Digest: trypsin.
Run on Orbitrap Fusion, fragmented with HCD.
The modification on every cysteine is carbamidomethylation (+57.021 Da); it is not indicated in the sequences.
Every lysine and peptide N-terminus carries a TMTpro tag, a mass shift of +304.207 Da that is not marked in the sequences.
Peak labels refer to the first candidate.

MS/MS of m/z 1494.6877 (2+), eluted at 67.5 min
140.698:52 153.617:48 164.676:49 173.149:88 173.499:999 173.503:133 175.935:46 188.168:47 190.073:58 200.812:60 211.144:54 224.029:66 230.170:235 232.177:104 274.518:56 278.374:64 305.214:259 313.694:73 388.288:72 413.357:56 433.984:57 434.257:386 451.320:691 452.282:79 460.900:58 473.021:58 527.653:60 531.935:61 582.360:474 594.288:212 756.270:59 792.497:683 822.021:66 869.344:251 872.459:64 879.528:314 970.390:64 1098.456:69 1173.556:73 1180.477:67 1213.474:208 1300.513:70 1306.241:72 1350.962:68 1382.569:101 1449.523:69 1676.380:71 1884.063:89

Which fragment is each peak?
y1 +K	451.320
y2 +M	582.360
y4 +PL	792.497
y5 +S	879.528
b1 +E	434.257
b2 +C	594.288
b4 +CD	869.344
b5 +T	970.390
b6 +Q	1098.456
b7 +D	1213.474
b8 +S	1300.513
internal-PL	211.144
whole tag	305.214

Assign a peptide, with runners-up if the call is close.
ECCDTQDSVSCFSTQSPLMK [99%]